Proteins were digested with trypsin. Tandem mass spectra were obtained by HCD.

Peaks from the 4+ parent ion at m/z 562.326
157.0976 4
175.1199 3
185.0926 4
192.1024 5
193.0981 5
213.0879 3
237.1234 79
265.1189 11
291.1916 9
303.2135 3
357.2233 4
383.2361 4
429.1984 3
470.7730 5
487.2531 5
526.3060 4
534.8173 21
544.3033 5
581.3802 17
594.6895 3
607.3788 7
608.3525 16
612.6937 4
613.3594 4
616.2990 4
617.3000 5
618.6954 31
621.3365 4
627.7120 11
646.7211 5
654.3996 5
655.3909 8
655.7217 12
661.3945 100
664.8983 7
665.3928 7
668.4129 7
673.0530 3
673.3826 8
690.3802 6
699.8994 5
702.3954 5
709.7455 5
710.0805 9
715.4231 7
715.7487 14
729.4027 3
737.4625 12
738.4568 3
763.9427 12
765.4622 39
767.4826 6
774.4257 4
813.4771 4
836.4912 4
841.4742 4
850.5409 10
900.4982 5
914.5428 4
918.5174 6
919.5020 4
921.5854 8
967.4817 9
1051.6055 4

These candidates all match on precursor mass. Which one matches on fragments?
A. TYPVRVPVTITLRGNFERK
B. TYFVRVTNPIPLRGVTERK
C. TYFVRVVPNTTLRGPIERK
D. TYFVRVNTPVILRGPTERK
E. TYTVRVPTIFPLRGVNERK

TYTVRVPTIFPLRGVNERK, candidate E. Matching b and y ions: 5 for A, 4 for B, 6 for C, 6 for D and 14 for E.

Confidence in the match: near certain, 99%
Fragment assignments: 157.10 = int GV, 237.12 = a2+, 265.12 = b2+, 303.21 = y2+, 357.22 = int TVR, 526.31 = y9-NH3++, 534.82 = y9++, 594.69 = y15+++, 608.35 = y10++, 621.34 = b5+, 627.71 = y16+++, 661.39 = y17+++, 664.90 = y11++, 702.40 = y6+, 715.42 = y12++, 715.75 = y18+++, 763.94 = y13++, 813.48 = y14++, 841.47 = y7-NH3+, 900.50 = b8-H2O+, 1051.61 = y9-NH3+